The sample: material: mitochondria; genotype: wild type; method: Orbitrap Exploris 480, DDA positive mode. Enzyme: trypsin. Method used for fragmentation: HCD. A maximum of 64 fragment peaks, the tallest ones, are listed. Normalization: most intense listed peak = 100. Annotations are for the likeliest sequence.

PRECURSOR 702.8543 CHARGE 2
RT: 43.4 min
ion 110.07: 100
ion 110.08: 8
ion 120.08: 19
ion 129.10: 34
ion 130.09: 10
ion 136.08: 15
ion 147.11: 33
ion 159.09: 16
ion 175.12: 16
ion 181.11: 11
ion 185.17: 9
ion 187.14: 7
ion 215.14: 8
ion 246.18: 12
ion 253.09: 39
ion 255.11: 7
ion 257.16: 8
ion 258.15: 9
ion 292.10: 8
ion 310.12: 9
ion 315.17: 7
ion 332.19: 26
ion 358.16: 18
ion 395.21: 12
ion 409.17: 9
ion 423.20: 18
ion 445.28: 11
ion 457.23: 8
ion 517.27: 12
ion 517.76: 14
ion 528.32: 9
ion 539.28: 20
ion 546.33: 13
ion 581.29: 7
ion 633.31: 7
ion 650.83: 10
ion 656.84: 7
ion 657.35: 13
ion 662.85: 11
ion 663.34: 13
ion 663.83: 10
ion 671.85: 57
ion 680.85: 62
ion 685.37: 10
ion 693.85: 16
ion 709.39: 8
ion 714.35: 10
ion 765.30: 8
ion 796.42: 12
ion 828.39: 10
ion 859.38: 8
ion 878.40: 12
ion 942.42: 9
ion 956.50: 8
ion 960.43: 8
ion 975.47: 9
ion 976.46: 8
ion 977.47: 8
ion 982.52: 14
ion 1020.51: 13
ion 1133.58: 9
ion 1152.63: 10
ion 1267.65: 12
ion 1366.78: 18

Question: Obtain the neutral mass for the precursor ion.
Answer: Using (m/z − 1.00728) × 2, the mass is 1403.694 Da.

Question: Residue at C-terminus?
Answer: K, that is, lysine.

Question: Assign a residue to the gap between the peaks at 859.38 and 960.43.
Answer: The observed gap, 101.05, agrees with the residue mass of threonine (T), 101.05.

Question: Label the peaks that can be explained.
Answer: {"Imm-H": 110.07, "y1-H2O": 129.10, "y1-NH3": 130.09, "Imm-Y": 136.08, "y1": 147.11, "Imm-W": 159.09, "int(TI-CO)": 187.14, "int(TI)": 215.14, "b2": 253.09, "y2-H2O": 257.16, "y2-NH3": 258.15, "b3-H2O": 292.10, "b3": 310.12, "y3-NH3": 315.17, "y3": 332.19, "a4": 395.21, "b4": 423.20, "y4": 445.28, "y5-H2O": 528.32, "y5": 546.33, "prec-H2O²⁺": 693.85, "y6": 709.39, "y7": 796.42, "b7": 859.38, "b8-H2O": 942.42, "b8": 960.43, "y8": 982.52, "y10": 1152.63, "y11": 1267.65}

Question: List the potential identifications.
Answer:
#1 HDGLWSYTIGQK (0.99)

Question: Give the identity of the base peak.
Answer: m/z 110.07: Imm-H, the immonium ion of histidine.